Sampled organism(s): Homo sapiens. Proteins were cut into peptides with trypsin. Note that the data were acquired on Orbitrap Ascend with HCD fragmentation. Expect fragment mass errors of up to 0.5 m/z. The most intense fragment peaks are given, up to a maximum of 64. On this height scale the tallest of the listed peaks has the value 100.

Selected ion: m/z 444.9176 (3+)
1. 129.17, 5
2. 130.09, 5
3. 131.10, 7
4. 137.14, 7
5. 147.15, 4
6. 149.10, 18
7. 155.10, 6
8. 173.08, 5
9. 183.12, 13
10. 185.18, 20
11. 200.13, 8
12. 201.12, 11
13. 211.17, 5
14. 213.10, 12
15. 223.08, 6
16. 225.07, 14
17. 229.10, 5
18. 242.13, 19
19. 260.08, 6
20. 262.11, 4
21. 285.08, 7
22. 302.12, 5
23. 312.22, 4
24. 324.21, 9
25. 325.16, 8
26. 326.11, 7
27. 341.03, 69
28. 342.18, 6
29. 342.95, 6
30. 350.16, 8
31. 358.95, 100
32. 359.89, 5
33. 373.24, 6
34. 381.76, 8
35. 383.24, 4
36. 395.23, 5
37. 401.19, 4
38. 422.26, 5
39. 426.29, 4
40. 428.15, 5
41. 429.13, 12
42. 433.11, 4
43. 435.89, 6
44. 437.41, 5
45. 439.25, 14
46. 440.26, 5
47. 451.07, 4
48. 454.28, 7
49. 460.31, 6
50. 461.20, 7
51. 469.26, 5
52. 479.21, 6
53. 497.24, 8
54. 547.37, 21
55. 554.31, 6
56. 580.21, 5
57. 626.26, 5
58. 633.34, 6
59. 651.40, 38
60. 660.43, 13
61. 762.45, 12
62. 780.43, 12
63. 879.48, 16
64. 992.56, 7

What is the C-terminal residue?
K, lysine.

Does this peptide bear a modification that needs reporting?
Yes, the peptide carries a heavy SILAC label on K11.

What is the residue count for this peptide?
Peptide length = 11 residues.

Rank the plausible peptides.
- IQVLVEPDHFK[Label:13C(6)15N(2)], 99%

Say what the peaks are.
137.14 → y1-H2O
155.10 → y1
225.07 → b2-NH3
242.13 → b2
302.12 → y2
324.21 → b3-NH3
422.26 → y3-NH3
439.25 → y3
454.28 → b4
554.31 → y4
633.34 → y5-H2O
651.40 → y5
762.45 → b7-NH3 or y6-H2O
780.43 → y6
879.48 → y7
992.56 → y8

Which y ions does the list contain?
y1, y2, y3, y4, y5, y6, y7 and y8.

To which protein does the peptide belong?
Galectin-3 (LGALS3, P17931), residues 200 to 210.

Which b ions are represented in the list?
b2 and b4.